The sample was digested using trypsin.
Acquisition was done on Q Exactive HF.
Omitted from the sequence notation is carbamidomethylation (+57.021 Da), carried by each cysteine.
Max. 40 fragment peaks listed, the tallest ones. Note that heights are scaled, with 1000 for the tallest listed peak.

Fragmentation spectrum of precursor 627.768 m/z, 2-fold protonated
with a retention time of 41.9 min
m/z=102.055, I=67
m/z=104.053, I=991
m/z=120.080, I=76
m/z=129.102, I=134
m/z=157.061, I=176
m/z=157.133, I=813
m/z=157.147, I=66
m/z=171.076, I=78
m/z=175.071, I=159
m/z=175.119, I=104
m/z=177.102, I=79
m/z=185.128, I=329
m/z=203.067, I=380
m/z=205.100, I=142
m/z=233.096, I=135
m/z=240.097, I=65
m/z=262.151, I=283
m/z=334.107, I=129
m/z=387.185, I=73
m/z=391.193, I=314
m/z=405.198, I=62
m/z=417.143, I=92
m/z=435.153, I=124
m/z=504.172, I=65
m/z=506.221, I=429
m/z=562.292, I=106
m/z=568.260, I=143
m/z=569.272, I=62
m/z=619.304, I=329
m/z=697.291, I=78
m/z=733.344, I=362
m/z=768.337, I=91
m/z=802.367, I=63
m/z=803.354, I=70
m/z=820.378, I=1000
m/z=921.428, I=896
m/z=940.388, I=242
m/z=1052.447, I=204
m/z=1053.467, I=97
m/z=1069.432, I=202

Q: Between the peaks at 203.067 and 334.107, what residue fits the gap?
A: They sit 131.040 apart, and that matches methionine (M) (residue mass 131.040).

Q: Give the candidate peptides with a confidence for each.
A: SDMTSNLDESR
Estimated probability: 99%
Lower-ranked matches: none found

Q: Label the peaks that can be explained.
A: 102.055 E immonium | 104.053 M immonium | 175.071 a2 | 175.119 y1 | 203.067 b2 | 205.100 internal-MT-CO | 233.096 internal-MT | 262.151 y2 | 334.107 b3 | 391.193 y3 | 417.143 b4-H2O | 435.153 b4 | 504.172 b5-H2O | 506.221 y4 | 619.304 y5 | 733.344 y6 | 802.367 y7-H2O | 803.354 y7-NH3 | 820.378 y7 | 921.428 y8
Another precursor seems to contribute: ALEGDAEYEEK, 2+, precursor 627.28. Ions: 185.128 b2 | 405.198 y3 | 568.260 y4 | 768.337 y6 | 940.388 y8 | 1069.432 y9